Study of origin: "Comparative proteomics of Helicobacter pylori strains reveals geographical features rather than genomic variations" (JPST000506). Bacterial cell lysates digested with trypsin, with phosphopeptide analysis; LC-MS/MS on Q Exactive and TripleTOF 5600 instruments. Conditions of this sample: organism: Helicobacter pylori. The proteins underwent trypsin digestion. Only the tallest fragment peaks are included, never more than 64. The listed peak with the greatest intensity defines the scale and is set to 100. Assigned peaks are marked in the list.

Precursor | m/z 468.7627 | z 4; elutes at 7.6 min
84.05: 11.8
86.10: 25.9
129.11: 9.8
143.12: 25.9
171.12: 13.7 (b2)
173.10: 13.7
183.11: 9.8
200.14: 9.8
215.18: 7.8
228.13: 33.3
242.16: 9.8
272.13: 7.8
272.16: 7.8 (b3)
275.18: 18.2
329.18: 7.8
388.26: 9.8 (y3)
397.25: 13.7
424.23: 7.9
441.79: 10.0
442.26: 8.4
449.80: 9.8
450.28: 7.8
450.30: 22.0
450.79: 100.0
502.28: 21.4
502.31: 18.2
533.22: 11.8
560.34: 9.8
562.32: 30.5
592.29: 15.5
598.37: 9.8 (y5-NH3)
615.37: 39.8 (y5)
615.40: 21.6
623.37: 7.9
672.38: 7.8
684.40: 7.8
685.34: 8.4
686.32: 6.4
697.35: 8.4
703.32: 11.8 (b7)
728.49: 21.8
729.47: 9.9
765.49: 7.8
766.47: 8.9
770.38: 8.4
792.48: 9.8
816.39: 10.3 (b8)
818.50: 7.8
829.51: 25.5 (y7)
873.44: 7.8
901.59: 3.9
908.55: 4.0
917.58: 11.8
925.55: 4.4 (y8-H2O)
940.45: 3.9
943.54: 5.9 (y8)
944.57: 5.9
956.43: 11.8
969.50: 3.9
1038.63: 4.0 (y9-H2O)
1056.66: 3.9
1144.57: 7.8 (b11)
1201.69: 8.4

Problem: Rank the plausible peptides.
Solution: AVTTSDQILNTLLNLKQ, 99%

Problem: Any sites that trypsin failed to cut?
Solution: 1 missed: after K16.

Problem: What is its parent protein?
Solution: Flagellar hook protein FlgE (flgE, P50610, Helicobacter pylori), residues 702 to 718.

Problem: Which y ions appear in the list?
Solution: y3, y5, y7 and y8.